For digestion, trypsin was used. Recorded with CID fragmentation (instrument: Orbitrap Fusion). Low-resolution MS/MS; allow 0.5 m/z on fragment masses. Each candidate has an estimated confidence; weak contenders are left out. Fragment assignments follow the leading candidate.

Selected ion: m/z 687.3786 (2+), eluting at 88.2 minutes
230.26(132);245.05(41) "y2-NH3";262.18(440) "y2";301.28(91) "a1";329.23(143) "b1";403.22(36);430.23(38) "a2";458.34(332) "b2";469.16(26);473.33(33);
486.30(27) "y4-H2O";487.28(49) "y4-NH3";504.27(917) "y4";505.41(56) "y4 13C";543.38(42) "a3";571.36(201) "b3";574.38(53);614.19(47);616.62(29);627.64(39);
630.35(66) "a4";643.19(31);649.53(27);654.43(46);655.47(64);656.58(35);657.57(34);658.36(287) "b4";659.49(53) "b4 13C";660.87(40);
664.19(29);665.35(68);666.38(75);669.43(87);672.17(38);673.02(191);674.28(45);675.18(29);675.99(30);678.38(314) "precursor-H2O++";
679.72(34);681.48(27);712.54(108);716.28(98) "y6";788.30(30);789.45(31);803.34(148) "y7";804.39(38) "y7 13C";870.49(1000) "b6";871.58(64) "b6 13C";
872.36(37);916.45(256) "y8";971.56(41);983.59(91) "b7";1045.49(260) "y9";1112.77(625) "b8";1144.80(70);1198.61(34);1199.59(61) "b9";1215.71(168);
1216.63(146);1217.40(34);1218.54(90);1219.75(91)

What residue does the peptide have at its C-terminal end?
It is arginine (R).

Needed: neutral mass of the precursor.
With 1.00728 as the proton mass, (m/z − 1.00728) × 2 = 1372.743 Da.

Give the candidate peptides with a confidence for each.
  (tmt)-VEISPDLESR	0.99

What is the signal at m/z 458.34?
The peak at m/z 458.34 belongs to b2, i.e. the first 2 residues (VE), charge 1+.